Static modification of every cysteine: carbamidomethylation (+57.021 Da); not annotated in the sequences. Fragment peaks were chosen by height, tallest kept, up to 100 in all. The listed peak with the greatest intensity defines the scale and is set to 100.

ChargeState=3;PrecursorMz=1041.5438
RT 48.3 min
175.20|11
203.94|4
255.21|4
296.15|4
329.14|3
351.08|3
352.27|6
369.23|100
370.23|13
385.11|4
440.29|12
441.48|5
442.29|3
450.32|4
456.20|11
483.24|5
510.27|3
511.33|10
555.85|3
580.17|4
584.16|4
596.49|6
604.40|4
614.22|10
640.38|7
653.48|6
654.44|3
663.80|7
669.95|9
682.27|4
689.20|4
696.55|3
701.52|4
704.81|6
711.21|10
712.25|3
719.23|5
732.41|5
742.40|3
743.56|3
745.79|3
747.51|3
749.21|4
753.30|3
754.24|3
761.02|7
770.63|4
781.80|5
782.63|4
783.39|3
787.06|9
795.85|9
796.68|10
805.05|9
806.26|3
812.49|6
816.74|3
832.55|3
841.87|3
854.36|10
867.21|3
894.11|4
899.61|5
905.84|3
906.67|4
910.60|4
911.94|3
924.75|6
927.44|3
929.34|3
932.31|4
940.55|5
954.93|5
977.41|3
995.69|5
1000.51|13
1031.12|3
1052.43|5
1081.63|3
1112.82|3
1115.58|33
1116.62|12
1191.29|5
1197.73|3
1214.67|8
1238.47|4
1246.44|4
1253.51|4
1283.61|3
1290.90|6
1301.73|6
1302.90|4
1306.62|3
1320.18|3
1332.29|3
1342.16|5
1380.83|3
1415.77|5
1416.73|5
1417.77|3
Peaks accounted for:
- y1, 175.20
- y3, 369.23
- y4, 440.29
- y5, 511.33
- y6, 640.38
- y8, 812.49
- y10, 1000.51
- y11, 1115.58
- y12, 1214.67
- y13, 1301.73
- y14, 1415.77
- y24(2+), 1191.29
- b7, 742.40
- b9, 927.44
- b16(2+), 805.05
- b17(2+), 854.36
- b27(2+), 1342.16
- y2-NH3, 255.21
- y3-NH3, 352.27
- y13-H2O, 1283.61
- b16-H2O(2+), 795.85
- b16-NH3(2+), 796.68
- y3 13C, 370.23
- y4 13C, 441.48
- y11 13C, 1116.62
- y13 13C, 1302.90
- y14 13C, 1416.73
Candidate sequences:
#1 LTVQTAQGQKGPQVTAVNSVDTSTAEAAPPR - almost certain, 99%
Modified residues: none | Calculated mass: 3121.6004 Da | Mass error: +2.9 ppm | Bonds covered: 14 of 30 | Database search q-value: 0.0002

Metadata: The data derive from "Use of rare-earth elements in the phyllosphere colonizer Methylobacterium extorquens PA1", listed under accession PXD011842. The biological material was derived from Methylorubrum extorquens PA1. Sample details: strain: PA1; material: bacterial cells. The digestion used trypsin. For these measurements the instrument was Orbitrap Fusion and fragmentation was done by HCD. The fragment scans are low resolution (about ±0.5 m/z).